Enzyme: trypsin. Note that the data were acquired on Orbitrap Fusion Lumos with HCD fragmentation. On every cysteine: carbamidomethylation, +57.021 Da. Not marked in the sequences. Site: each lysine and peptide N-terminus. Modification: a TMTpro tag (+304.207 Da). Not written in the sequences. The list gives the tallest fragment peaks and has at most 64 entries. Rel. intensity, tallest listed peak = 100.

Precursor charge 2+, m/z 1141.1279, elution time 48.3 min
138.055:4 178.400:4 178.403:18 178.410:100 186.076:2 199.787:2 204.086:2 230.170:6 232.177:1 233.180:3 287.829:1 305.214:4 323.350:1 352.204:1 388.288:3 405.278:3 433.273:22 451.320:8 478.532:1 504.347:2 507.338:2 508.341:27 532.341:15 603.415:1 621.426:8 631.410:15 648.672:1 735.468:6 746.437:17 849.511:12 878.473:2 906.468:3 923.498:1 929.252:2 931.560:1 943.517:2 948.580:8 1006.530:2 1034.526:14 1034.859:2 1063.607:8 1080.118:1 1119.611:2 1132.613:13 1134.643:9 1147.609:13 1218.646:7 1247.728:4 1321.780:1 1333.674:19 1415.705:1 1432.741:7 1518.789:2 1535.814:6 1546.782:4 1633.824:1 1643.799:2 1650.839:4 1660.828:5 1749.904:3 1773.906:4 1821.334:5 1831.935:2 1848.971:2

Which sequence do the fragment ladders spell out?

The neutral mass of the precursor (m/z 1141.1279, 2+) is 2280.241 Da.

Start at 19.018 (water plus a proton) and follow the y series from the C-terminus:
y1 451.320: +432.302 = K(+304.21)
y2 508.341: +57.021 = G
y3 621.426: +113.085 = L/I
y4 735.468: +114.042 = N
y5 849.511: +114.043 = N
y6 948.580: +99.069 = V
y7 1063.607: +115.027 = D
y8 1134.643: +71.036 = A
y9 1247.728: +113.085 = L/I
y11 1535.814: +288.086 = maybe C(+57.02) + Q; order not shown
y12 1650.839: +115.025 = D
y13 1749.904: +99.065 = V
y14 1848.971: +99.067 = V
Difference between MH+ and the last y ion: 432.28 = Q with the terminal +304.21

b ions: N-terminus first, starting mass one proton (1.007):
b1 433.273: +432.266 = Q with the terminal +304.21
b2 532.341: +99.068 = V
b3 631.410: +99.069 = V
b4 746.437: +115.027 = D
b5 906.468: +160.031 = C(+57.02)
b6 1034.526: +128.058 = Q
b7 1147.609: +113.083 = L/I
b8 1218.646: +71.037 = A
b9 1333.674: +115.028 = D
b10 1432.741: +99.067 = V
b11 1546.782: +114.041 = N
b12 1660.828: +114.046 = N
b13 1773.906: +113.078 = L/I
Spacing between the final b ion and MH+ minus water: 489.33 = maybe G + K(+304.21); order not shown

The matched peptide is QVVDCQLADVNNIGK, calculated mass 2280.239 Da. The ladders do not distinguish L from I.

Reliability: 99%
Peak identities:
- tag ion, 305.214
- a1+, 405.278
- b1+, 433.273
- y1+, 451.320
- a2+, 504.347
- y2+, 508.341
- b2+, 532.341
- a3+, 603.415
- y3+, 621.426
- b3+, 631.410
- y4+, 735.468
- b4+, 746.437
- y5+, 849.511
- a5+, 878.473
- b5+, 906.468
- y6-NH3+, 931.560
- y6+, 948.580
- a6+, 1006.530
- b6+, 1034.526
- y7+, 1063.607
- a7+, 1119.611
- parent-NH3++, 1132.613
- y8+, 1134.643
- b7+, 1147.609
- b8+, 1218.646
- y9+, 1247.728
- b9+, 1333.674
- b10-NH3+, 1415.705
- b10+, 1432.741
- y11-NH3+, 1518.789
- y11+, 1535.814
- b11+, 1546.782
- y12-NH3+, 1633.824
- b12-NH3+, 1643.799
- y12+, 1650.839
- b12+, 1660.828
- y13+, 1749.904
- b13+, 1773.906
- y14+, 1848.971